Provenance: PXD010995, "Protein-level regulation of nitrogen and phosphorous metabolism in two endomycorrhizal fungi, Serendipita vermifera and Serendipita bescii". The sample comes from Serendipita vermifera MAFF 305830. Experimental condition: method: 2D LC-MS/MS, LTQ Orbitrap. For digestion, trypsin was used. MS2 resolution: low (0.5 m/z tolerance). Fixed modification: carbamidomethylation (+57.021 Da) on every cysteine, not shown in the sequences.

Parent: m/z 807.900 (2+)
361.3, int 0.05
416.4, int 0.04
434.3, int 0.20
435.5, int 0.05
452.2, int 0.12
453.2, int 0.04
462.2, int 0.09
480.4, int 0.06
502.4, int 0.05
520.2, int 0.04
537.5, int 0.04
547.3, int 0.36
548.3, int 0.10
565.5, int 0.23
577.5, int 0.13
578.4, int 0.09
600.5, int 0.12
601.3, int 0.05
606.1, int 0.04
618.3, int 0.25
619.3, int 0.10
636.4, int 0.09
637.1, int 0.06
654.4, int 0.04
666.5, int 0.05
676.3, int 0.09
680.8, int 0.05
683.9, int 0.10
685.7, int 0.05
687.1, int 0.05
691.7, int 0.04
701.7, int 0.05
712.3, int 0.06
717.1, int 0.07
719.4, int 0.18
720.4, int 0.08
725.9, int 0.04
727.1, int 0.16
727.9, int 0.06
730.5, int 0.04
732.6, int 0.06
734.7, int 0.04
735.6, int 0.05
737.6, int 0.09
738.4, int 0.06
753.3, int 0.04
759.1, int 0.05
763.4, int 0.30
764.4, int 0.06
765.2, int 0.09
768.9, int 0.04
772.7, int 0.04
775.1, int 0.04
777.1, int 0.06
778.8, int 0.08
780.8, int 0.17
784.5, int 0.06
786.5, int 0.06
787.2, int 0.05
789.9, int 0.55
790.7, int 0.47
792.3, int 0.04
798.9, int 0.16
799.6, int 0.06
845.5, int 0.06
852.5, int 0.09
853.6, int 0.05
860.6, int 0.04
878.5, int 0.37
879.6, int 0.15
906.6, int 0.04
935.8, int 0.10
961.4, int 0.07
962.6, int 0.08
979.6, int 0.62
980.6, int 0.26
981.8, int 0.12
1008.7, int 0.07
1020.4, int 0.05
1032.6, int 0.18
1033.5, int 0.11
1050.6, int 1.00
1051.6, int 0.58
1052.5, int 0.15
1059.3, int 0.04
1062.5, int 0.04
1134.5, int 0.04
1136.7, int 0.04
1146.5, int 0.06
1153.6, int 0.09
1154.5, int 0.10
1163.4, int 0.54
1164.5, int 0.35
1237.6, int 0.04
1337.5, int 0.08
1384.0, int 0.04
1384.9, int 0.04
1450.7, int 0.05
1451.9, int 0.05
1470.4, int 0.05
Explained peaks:
- y3, 361.3
- b5-H2O, 434.3
- b5, 452.2
- b5 13C, 453.2
- y4, 462.2
- b6-H2O, 547.3
- b6-H2O 13C, 548.3
- b6, 565.5
- y5, 577.5
- b7-H2O, 618.3
- b7-H2O 13C, 619.3
- b7, 636.4
- y6, 676.3
- b8-H2O, 719.4
- b8-H2O 13C, 720.4
- y14-H2O^2, 727.1
- b8, 737.6
- b8 13C, 738.4
- y7, 763.4
- parent-H2O^2, 798.9
- b9, 852.5
- b9 13C, 853.6
- y8-H2O, 860.6
- y8, 878.5
- y8 13C, 879.6
- y9-NH3, 962.6
- y9, 979.6
- y9 13C, 980.6
- y10-H2O, 1032.6
- y10-H2O 13C, 1033.5
- y10, 1050.6
- y10 13C, 1051.6
- b12, 1153.6
- y11, 1163.4
- y11 13C, 1164.5
- b15-H2O, 1450.7
Call: SGSGYIATDSVDTTLK - very high
Modified residues: none
Chemical formula: C68H111N17O28
Cleavages seen: 9 of 15
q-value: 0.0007
Species: Serendipita vermifera
Precursor neutral mass: 1613.785 Da